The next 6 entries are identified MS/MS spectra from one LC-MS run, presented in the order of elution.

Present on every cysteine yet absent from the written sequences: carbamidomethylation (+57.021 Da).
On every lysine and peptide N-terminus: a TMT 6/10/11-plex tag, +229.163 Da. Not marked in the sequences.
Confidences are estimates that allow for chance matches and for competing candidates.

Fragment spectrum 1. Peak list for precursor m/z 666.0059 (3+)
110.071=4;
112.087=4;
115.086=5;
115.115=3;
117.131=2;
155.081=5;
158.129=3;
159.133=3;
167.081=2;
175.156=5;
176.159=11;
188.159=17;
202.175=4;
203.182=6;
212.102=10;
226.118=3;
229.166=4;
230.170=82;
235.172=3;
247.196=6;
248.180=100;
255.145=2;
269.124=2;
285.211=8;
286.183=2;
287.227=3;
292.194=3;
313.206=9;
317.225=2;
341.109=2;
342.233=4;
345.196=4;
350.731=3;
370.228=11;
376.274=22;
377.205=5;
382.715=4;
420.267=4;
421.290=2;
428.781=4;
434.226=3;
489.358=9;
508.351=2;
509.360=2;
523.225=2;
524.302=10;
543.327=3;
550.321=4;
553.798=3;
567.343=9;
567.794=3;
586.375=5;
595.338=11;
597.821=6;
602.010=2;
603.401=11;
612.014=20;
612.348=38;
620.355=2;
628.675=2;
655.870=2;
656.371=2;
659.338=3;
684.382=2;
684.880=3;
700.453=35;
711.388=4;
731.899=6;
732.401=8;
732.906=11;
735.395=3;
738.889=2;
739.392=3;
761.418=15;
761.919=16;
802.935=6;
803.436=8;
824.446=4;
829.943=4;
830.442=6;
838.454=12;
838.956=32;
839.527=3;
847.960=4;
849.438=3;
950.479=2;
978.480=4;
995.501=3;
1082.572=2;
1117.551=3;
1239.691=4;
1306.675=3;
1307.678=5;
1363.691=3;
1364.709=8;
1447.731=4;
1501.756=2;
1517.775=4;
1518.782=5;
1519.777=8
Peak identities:
  376.27 y1
  489.36 y2
  603.40 y3
  700.45 y4
  350.73 y4(2+)
  428.78 y5(2+)
  550.32 y8(2+)
  377.21 b1
  434.23 b2
  659.34 b5
  586.38 y3-NH3
  839.53 y5-NH3
  420.27 y5-NH3(2+)
  1239.69 y10-H3PO4
  620.36 y10-H3PO4(2+)
  655.87 y11-H3PO4(2+)
  1447.73 y12-H2O
  684.38 y12-H3PO4(2+)
  732.91 y13-H3PO4(2+)
  761.42 y14-H3PO4(2+)
  370.23 b2-CH4SO
  524.30 b4-CH4SO
  595.34 b5-CH4SO
  112.09 imm R-NH3
  230.17 intact tag
  656.37 y11-H3PO4(2+)+i
  684.88 y12-H3PO4(2+)+i
  761.92 y14-H3PO4(2+)+i
Candidates: {"M[+15.9949]GPGAAS[+79.9663]GGERPNLK": "99%"}
Precursor error: -2.8 ppm | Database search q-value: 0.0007 | Order not shown by the fragments: P3-A5, A6-S7, G8-E10

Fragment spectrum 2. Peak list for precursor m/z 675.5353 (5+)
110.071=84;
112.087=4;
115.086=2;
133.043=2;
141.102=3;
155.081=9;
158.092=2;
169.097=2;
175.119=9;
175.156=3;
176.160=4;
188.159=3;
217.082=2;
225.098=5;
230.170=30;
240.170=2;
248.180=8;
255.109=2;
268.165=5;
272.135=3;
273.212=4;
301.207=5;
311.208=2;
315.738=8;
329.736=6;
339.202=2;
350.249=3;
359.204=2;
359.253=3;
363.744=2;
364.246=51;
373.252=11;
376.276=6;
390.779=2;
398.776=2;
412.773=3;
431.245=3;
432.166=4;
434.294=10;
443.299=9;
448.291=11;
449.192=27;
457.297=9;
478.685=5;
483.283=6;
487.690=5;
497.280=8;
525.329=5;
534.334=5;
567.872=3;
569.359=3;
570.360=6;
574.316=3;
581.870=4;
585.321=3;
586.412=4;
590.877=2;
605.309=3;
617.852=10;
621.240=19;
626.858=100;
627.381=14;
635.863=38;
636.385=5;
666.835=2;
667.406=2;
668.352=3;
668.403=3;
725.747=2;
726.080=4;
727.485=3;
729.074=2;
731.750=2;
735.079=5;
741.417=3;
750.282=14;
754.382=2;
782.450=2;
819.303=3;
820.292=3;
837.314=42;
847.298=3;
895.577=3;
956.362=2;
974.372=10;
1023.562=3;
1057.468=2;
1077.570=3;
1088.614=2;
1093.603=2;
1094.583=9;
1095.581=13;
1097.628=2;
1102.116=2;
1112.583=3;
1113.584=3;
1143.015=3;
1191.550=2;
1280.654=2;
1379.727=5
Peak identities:
  175.12 y1
  449.19 y3
  225.10 y3(2+)
  621.24 y5
  750.28 y6
  837.31 y7
  974.37 y8
  487.69 y8(2+)
  1057.47 y20(2+)
  301.21 b1
  329.74 b2(2+)
  497.28 b5(2+)
  574.32 b7(2+)
  158.09 y1-NH3
  272.14 y2-NH3
  432.17 y3-NH3
  819.30 y7-H2O
  820.29 y7-NH3
  956.36 y8-H2O
  478.69 y8-H2O(2+)
  727.49 b3-H3PO4
  364.25 b3-H3PO4(2+)
  412.77 b4-H3PO4(2+)
  895.58 b5-H3PO4
  448.29 b5-H3PO4(2+)
  525.33 b7-H3PO4(2+)
  581.87 b8-H3PO4(2+)
  1102.12 b19-H3PO4(2+)
  273.21 a1
  141.10 int. PA-CO
  155.08 int. PG
  169.10 int. PA
  217.08 int. SE
  268.17 int. PGL
  339.20 int. APGL
  110.07 imm H
  112.09 imm R-NH3
  133.04 imm C(cam)
  230.17 intact tag
Candidates: {"AKS[+79.9663]PAPGLASGDRPPSVSSVHSEGDCNR": "99%"}
Precursor error: +3.4 ppm | Order not shown by the fragments: S3-A5, P6-G7, A9-V20, G24-D25, C26-N27

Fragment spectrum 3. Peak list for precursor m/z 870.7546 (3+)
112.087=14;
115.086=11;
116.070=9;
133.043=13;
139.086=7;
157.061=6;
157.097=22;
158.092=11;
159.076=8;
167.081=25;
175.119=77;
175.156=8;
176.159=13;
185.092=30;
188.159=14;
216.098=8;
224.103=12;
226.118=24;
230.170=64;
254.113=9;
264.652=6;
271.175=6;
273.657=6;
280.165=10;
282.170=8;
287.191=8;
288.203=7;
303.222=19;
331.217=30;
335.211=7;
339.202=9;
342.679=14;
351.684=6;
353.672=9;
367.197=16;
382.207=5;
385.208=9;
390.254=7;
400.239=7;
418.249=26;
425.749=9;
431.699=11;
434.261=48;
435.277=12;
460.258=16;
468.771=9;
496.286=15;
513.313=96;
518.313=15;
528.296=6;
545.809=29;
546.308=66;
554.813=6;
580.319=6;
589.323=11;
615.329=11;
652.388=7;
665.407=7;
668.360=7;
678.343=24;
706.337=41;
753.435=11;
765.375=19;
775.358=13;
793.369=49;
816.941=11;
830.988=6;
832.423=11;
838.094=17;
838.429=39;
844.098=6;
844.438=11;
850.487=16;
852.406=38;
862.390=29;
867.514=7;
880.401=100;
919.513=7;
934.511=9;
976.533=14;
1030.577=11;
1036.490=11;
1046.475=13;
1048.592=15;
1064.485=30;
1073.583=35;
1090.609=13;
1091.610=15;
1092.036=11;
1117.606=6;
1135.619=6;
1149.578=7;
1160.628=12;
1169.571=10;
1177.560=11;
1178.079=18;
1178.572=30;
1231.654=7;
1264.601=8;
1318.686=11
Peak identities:
  175.12 y1
  288.20 y2
  513.31 y4
  335.21 y5(2+)
  867.51 y7
  434.26 y7(2+)
  331.22 b1
  418.25 b2
  546.31 b3
  706.34 b4
  793.37 b5
  880.40 b6
  1064.49 b8
  1177.56 b9
  1264.60 b10
  158.09 y1-NH3
  271.18 y2-NH3
  496.29 y4-NH3
  652.39 y5-NH3
  753.44 y6-NH3
  850.49 y7-NH3
  425.75 y7-NH3(2+)
  468.77 y8-H3PO4(2+)
  1090.61 y10-H3PO4
  545.81 y10-H3PO4(2+)
  589.32 y11-H3PO4(2+)
  668.36 y13-H3PO4(2+)
  765.38 y14-NH3(2+)
  816.94 y16-H3PO4(2+)
  400.24 b2-H2O
  528.30 b3-H2O
  775.36 b5-H2O
  862.39 b6-H2O
  1046.48 b8-H2O
  303.22 a1
  390.25 a2
  518.31 a3
  678.34 a4
  852.41 a6
  1036.49 a8
  1149.58 a9
  838.09 prec-H3PO4(3+)
  157.10 int. SP-CO
  159.08 int. SA
  167.08 int. SP-H2O
  185.09 int. SP
  216.10 int. SQ
  226.12 int. PQ
  339.20 int. PQI
  385.21 int. SPSL
  580.32 int. PTRPQ
  112.09 imm R-NH3
  133.04 imm C(cam)
  230.17 intact tag
  838.43 prec-H3PO4(3+)+i
  1091.61 y10-H3PO4+i
Candidates: {"TSQCSSPSLSASPGS[+79.9663]PTRPQIR": "85%", "TSQCSSPSLSAS[+79.9663]PGSPTRPQIR": "15%"}
Too few site-determining ions to place the modification firmly.
Precursor error: -2.0 ppm | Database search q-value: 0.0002 | Order not shown by the fragments: P7-S8, A11-S15, P16-T17, P19-Q20

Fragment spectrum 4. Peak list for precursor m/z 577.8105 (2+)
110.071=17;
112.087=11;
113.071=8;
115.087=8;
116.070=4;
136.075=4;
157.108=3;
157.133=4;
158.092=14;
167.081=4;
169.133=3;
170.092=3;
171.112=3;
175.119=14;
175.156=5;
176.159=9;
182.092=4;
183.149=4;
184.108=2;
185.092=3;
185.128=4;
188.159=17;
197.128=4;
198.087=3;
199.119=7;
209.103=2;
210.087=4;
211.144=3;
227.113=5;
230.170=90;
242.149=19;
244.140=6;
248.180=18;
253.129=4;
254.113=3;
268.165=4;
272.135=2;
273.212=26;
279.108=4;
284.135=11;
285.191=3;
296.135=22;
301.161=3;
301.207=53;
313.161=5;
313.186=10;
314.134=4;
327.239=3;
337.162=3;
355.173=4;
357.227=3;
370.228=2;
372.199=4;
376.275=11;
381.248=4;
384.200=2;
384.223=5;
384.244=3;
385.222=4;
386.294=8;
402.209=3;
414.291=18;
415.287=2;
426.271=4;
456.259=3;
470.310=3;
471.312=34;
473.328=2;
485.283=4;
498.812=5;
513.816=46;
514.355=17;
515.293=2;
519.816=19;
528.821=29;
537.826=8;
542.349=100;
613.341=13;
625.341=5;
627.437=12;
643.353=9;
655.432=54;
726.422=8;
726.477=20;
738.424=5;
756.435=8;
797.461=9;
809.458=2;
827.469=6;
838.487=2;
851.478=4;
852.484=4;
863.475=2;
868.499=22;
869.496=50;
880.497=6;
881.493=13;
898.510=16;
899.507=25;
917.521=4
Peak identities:
  175.12 y1
  301.21 b1
  414.29 b2
  471.31 b3
  542.35 b4
  655.43 b5
  726.48 b6
  157.11 y1-H2O
  158.09 y1-NH3
  244.14 y2-H3PO4
  402.21 y4-H3PO4
  515.29 y5-H3PO4
  643.35 y7-H3PO4
  756.44 y8-H3PO4
  273.21 a1
  386.29 a2
  514.36 a4
  627.44 a5
  528.82 prec-H3PO4(2+)
  242.15 int. IGA
  313.19 int. GALA
  112.09 imm R-NH3
  230.17 intact tag
Candidates: {"AIGALASS[+79.9663]R": "95%"}
Precursor error: +0.4 ppm | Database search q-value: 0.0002 | Order not shown by the fragments: S7-S8

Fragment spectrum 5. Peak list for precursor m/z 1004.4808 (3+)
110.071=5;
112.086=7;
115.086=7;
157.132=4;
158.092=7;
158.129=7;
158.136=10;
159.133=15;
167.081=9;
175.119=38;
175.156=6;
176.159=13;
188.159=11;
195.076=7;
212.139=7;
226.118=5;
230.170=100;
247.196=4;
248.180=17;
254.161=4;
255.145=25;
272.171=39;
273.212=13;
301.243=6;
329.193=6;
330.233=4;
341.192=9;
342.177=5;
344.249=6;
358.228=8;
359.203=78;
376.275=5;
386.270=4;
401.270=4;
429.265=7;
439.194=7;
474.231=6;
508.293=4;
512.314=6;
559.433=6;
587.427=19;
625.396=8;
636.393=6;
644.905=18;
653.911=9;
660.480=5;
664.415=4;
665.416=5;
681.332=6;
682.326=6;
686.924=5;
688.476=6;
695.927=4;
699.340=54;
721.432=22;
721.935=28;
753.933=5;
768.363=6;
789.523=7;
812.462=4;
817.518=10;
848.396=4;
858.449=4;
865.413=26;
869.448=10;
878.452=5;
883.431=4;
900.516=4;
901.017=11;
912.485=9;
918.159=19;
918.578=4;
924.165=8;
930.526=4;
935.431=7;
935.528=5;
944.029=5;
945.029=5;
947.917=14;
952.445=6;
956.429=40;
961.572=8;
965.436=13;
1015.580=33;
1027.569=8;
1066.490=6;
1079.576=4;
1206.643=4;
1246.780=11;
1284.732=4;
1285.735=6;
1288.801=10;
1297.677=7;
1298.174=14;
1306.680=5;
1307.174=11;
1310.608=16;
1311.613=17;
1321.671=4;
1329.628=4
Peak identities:
  175.12 y1
  272.17 y2
  359.20 y3
  474.23 y4
  699.34 y6
  587.43 b1
  688.48 b2
  817.52 b3
  1079.58 b5
  158.09 y1-NH3
  254.16 y2-H2O
  255.15 y2-NH3
  341.19 y3-H2O
  342.18 y3-NH3
  681.33 y6-H2O
  768.36 y7-H3PO4
  865.41 y8-H3PO4
  952.45 y9-H3PO4
  1066.49 y10-H3PO4
  1310.61 y12-H3PO4
  1015.58 b5-CH4SO
  559.43 a1
  660.48 a2
  789.52 a3
  112.09 imm R-NH3
  230.17 intact tag
  1311.61 y12-H3PO4+i
Candidates: {"KTEM[+15.9949]DKS[+79.9663]PFNSPS[+79.9663]PQDSPR": "90%", "KTEM[+15.9949]DKS[+79.9663]PFNS[+79.9663]PSPQDSPR": "10%"}
Too few site-determining ions to place the modification firmly.
Precursor error: +2.9 ppm | Order not shown by the fragments: M4-D5, K6-S13, P14-Q15

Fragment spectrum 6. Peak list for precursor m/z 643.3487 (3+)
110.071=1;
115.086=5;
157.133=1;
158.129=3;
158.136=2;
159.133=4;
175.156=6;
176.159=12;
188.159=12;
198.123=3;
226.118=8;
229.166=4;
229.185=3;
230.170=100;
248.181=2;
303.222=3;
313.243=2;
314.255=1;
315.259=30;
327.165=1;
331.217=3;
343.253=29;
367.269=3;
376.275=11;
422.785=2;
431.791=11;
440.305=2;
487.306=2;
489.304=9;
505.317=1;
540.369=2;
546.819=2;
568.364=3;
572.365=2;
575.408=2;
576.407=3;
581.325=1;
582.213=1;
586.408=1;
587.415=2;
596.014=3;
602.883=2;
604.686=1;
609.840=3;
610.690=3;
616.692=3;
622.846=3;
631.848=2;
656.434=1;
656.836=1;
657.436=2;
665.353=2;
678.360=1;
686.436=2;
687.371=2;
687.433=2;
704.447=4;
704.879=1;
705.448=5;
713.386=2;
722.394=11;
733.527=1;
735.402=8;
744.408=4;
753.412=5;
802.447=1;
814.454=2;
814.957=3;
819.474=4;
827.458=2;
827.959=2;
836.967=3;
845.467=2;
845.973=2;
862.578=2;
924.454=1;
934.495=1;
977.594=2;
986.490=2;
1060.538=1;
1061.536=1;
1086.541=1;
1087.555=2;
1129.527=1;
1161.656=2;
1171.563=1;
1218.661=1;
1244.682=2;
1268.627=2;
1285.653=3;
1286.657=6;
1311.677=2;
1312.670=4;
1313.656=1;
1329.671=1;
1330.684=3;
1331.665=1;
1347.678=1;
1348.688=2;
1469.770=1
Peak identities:
  376.28 y1
  733.53 y2
  367.27 y2(2+)
  862.58 y3
  431.79 y3(2+)
  977.59 y4
  489.30 y4(2+)
  546.82 y5(2+)
  343.25 b1
  440.31 b2
  568.36 b3
  422.79 y3-H2O(2+)
  1161.66 y6-H3PO4
  581.33 y6-H3PO4(2+)
  631.85 y7-H3PO4(2+)
  744.41 y9-H3PO4(2+)
  315.26 a1
  540.37 a3
  610.69 prec-H3PO4(3+)
  327.17 int. PQT
  230.17 intact tag
Candidates: {"LPQTS[+79.9663]DDEKK": "90%", "LPQT[+79.9663]SDDEKK": "10%"}
Too few site-determining ions to place the modification firmly.
Precursor error: -1.5 ppm | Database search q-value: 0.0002 | Order not shown by the fragments: T4-S5

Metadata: Sample source (organism): Homo sapiens. Recorded for this sample: strain: KKU-100; material: biliary tract cancer cells; extract: IMAC phosphopeptide enrichment. Digest: trypsin. Mass spectrometer used: Q Exactive.